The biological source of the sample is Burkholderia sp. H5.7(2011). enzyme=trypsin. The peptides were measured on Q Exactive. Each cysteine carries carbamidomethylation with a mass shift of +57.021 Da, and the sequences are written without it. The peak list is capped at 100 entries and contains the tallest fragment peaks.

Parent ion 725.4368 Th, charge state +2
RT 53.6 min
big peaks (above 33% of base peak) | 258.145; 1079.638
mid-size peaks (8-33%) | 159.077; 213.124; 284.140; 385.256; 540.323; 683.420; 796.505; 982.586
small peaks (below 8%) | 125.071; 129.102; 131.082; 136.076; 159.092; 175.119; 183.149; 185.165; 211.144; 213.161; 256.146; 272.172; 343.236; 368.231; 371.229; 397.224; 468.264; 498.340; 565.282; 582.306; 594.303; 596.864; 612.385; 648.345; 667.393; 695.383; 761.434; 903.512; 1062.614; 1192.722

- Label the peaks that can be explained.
  y1 +R	175.119
y3 +PL	385.256
y4 +I	498.340
y5 +N	612.385
y6 +A	683.420
y7 +L	796.505
y8 +W	982.586
y9 +P	1079.638
y9++	540.323
y10 +I	1192.722
y10++	596.864
b2 +SA	159.077
b3 +V	258.145
b4 +I	371.229
y3-NH3	368.231
y9-NH3	1062.614
a2	131.082
a4	343.236
int. IP-CO	183.149
int. VI-CO	185.165
int. IP	211.144
int. VI	213.161
int. PW-CO	256.146
int. PW	284.140
int. IPW	397.224
int. PWLA	468.264
int. PWLAN	582.306
W immonium	159.092

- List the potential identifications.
  SAVIPWLANIPLR
Reliability: 0.99

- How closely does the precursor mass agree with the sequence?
  The computed m/z is 725.4325; the error is therefore +6.0 ppm.